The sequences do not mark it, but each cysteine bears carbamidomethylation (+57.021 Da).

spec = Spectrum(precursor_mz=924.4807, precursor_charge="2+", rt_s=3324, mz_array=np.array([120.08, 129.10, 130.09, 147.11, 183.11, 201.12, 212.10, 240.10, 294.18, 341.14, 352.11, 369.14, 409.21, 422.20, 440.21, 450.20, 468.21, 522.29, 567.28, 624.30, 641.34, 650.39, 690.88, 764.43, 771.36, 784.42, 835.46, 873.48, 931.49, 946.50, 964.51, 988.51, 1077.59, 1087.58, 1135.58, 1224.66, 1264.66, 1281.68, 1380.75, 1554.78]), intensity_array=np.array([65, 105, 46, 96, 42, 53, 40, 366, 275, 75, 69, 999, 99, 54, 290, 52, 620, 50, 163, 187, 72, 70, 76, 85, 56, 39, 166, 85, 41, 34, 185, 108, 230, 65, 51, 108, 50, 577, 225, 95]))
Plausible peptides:
1. [Gln->pyro-Glu]-QQEVVGFLEANKIDFK | 0.99
Modifications: cyclisation to pyroglutamate on the N-terminus
Monoisotopic mass: 1846.9465 Da
Backbone bonds with an ion: 14 of 15
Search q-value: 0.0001
Measured neutral mass: 1846.947 Da
Matched peaks: b3 (369.14), b4 (468.21), y11 (1281.68), b2 (240.10), a4 (440.21), y2 (294.18), y9 (1077.59), y12 (1380.75), b6 (624.30), y8 (964.51), y7 (835.46), b5 (567.28), y10 (1224.66), y1-H2O (129.10), y3 (409.21), y1 (147.11), b14 (1554.78), y6 (764.43), y12 2+ (690.88), a3 (341.14), y11 2+ (641.34), y5 (650.39), b3-NH3 (352.11), Imm-F (120.08), b7 (771.36), b4-H2O (450.20), y4 (522.29), y11-NH3 (1264.66), y1-NH3 (130.09), a2 (212.10), y8-H2O (946.50)

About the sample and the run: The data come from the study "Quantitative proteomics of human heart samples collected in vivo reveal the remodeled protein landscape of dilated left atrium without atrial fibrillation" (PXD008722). In terms of species, the sample is from Homo sapiens. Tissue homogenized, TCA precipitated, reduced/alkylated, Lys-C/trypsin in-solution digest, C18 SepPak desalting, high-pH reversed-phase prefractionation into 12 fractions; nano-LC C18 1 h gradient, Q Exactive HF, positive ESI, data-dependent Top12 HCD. The sample: material: right atrium biopsy; clinical group: mitral valve regurgitation; fraction: 10. Protein cleavage by trypsin. Fragmentation was done with HCD.